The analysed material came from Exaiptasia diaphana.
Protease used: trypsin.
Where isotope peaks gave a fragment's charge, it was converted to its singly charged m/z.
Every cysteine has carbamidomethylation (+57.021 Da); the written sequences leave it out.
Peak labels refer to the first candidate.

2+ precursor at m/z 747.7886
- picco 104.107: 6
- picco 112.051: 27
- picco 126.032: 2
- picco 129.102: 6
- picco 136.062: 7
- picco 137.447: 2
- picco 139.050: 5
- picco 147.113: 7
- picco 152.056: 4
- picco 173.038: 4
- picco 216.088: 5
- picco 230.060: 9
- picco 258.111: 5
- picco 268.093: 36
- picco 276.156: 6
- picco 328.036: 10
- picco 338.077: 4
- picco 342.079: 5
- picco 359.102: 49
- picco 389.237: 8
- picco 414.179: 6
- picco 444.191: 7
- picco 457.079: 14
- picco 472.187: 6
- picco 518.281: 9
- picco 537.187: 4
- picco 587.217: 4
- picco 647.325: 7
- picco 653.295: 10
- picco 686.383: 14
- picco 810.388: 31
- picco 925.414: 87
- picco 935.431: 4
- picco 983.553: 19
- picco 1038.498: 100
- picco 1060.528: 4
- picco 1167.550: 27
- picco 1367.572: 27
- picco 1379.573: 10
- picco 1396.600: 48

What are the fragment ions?
ion	m/z
y1	147.113
y2	276.156
y3	389.237
y4	518.281
y5	647.325
y6	810.388
y7	925.414
y8	1038.498
y9	1167.550
b2	328.036
b3	457.079
y1-H2O	129.102
b2-H3PO4	230.060
b3-H3PO4	359.102
b4-H3PO4	472.187
b5-H3PO4	587.217
int(DYEE)	537.187

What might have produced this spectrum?
S(ph)CEIDYEELEK 99%